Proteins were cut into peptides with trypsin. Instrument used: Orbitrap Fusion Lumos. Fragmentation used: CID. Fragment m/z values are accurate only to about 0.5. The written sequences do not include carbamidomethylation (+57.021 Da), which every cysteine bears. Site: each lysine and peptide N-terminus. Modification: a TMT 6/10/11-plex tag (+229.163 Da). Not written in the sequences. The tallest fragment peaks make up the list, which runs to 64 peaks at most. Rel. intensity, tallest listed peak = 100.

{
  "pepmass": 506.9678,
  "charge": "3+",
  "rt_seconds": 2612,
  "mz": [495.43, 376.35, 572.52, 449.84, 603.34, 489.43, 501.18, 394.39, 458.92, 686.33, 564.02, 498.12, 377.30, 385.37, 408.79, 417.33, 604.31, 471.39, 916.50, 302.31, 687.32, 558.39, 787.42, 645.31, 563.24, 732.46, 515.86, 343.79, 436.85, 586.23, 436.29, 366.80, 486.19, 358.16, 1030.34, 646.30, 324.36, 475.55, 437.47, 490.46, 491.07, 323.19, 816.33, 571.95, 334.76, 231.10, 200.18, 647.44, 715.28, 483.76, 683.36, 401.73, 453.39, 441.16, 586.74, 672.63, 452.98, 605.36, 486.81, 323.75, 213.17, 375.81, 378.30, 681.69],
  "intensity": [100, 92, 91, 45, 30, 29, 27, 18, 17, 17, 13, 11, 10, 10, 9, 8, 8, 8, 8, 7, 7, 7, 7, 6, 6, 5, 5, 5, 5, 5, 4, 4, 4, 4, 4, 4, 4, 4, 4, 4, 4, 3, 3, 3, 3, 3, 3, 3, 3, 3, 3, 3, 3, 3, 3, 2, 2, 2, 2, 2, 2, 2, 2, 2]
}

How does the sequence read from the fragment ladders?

Neutral precursor mass: 1517.882 Da, from m/z 506.9678 at charge 3+.

y ladder as read from the C-terminus, with water plus a proton (19.018) as the base:
y1 376.35: +357.33 = K(+229.16)
y2 489.43: +113.08 = L/I
y3 603.34: +113.91 = N
y4 732.46: +129.12 = E
From the final y ion to the full peptide (MH+): 786.43 = a gap of unknown composition

b series | from N-terminus | start H+ (1.007):
b ion 558.39: +557.38 = a gap of unknown composition
b ion 686.33: +127.94 = Q
b ion 787.42: +101.09 = T
b ion 916.50: +129.08 = E
Taking water and the last b ion from MH+ leaves 584.38 = a gap of unknown composition

Combined: [557.38]QTENLK. These steps give only the mass of each gap. L = Leu or Ile.

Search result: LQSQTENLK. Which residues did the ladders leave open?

- (tmt)-LQS: calculated 557.338, observed 557.38
The whole peptide comes to 1517.882 Da, against 1517.882 measured.

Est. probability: 0.99
Peaks accounted for: 366.80 = y(4)^2+, 376.35 = y(1), 377.30 = y(1) M+1, 385.37 = b(5)-18^2+, 394.39 = b(5)^2+, 417.33 = y(5)^2+, 449.84 = b(6)-18^2+, 453.39 = b(2)-18, 458.92 = b(6)^2+, 489.43 = y(2), 490.46 = y(2) M+1, 501.18 = p-18^3+, 558.39 = b(3), 572.52 = b(8)^2+, 603.34 = y(3), 604.31 = y(3) M+1, 686.33 = b(4), 687.32 = b(4) M+1, 732.46 = y(4), 787.42 = b(5), 916.50 = b(6)